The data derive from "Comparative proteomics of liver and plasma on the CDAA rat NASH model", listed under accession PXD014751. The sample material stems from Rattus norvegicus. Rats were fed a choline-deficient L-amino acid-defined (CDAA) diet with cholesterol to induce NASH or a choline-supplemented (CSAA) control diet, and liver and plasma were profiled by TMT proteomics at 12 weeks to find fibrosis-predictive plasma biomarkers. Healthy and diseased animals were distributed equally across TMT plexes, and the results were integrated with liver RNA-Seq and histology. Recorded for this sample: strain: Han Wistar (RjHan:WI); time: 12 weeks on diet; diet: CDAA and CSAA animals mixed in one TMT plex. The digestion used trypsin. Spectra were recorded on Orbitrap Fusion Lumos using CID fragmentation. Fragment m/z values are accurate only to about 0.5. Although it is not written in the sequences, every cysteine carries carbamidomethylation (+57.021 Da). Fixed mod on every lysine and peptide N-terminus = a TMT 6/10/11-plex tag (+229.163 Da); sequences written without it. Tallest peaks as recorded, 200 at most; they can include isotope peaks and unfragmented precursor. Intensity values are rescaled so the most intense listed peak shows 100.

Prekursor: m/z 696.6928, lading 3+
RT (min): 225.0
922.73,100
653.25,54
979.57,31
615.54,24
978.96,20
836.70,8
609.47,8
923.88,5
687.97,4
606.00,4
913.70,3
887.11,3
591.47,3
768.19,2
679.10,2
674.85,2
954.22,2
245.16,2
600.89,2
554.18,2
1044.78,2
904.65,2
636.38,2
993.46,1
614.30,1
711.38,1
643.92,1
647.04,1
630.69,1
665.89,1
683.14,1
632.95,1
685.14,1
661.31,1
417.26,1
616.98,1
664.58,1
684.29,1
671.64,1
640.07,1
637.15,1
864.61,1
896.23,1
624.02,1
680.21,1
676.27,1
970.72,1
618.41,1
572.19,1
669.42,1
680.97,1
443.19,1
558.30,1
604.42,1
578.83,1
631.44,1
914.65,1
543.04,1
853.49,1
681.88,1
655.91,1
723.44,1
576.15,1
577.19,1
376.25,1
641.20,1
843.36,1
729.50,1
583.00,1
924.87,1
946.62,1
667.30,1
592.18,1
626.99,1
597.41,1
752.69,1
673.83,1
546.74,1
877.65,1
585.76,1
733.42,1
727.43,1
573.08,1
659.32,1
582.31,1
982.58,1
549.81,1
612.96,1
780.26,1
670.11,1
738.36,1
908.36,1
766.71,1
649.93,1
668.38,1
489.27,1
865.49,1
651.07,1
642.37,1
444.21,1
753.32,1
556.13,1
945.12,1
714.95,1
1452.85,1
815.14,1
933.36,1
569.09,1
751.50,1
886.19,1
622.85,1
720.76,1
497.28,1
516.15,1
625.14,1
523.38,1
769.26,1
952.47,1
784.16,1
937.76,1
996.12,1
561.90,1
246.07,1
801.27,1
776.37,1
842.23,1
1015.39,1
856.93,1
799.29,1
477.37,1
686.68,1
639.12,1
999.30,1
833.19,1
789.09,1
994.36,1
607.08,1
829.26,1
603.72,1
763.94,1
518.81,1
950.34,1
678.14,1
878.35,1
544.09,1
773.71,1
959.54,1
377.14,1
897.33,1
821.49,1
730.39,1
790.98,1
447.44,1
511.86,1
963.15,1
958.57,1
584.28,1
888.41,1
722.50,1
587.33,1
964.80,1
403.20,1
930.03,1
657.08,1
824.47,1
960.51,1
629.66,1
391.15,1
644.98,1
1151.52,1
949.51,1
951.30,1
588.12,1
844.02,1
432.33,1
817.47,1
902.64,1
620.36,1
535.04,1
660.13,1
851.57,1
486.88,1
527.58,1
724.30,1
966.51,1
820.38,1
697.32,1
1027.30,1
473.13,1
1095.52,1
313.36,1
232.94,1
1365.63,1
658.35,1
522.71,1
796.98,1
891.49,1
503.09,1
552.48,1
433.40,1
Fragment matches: 609.47: b8-H2O++ | 653.25: b15+++ | 768.19: b11++ | 836.70: b12++ | 887.11: b13++ | 913.70: b14-H2O++ | 922.73: b14++ | 978.96: b15++
First choice: YNEDLELEDAIHTAIL [90%]
Mods: only the fixed ones | Molecular formula: C90[13C]4H147N20[15N]O32 | Mass error: -2.9 ppm | Matched intensity: 56% | Backbone bonds with an ion: 5 of 15 | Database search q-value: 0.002